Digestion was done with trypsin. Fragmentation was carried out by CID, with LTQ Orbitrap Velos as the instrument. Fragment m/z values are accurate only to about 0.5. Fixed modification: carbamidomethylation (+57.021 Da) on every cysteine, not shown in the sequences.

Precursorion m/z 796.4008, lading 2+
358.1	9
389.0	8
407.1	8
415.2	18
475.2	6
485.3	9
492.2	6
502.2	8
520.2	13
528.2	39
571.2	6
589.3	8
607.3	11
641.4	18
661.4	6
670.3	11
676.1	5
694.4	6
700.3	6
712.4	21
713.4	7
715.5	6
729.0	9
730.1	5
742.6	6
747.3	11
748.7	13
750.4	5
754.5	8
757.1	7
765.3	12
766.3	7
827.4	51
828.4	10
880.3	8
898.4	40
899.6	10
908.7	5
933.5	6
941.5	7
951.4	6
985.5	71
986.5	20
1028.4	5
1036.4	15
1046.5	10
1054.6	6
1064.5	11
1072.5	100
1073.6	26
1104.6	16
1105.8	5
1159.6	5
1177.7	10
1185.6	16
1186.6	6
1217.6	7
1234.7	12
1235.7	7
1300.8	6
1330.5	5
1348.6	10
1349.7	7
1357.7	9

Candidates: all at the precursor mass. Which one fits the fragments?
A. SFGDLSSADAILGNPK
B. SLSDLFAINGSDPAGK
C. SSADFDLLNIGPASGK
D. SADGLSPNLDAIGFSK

The answer is A. The matched b and y ions number 23 for A, 1 for B, 1 for C and 1 for D.

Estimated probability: 0.99
Peak identities: [(358.1, "y(3) +NPK"), (415.2, "y(4) +G"), (528.2, "y(5) +L"), (641.4, "y(6) +I"), (712.4, "y(7) +A"), (827.4, "y(8) +D"), (898.4, "y(9) +A"), (985.5, "y(10) +S"), (1072.5, "y(11) +S"), (1185.6, "y(12) +L"), (1300.8, "y(13) +D"), (1357.7, "y(14) +G"), (407.1, "b(4)"), (520.2, "b(5) +L"), (607.3, "b(6) +S"), (765.3, "b(8) +SA"), (880.3, "b(9) +D"), (951.4, "b(10) +A"), (1064.5, "b(11) +I"), (1177.7, "b(12) +L"), (1234.7, "b(13) +G"), (1348.6, "b(14) +N"), (1054.6, "y(11)-18"), (670.3, "y(14)-18^2+"), (389.0, "b(4)-18"), (502.2, "b(5)-18"), (589.3, "b(6)-18"), (747.3, "b(8)-18"), (933.5, "b(10)-18"), (1046.5, "b(11)-18"), (1159.6, "b(12)-18"), (1217.6, "b(13)-17"), (1330.5, "b(14)-18"), (492.2, "a(5)"), (1036.4, "a(11)"), (713.4, "y(7) M+1"), (766.3, "b(8) M+1"), (828.4, "y(8) M+1"), (899.6, "y(9) M+1"), (986.5, "y(10) M+1"), (1073.6, "y(11) M+1"), (1186.6, "y(12) M+1"), (1235.7, "b(13) M+1"), (1349.7, "b(14) M+1")]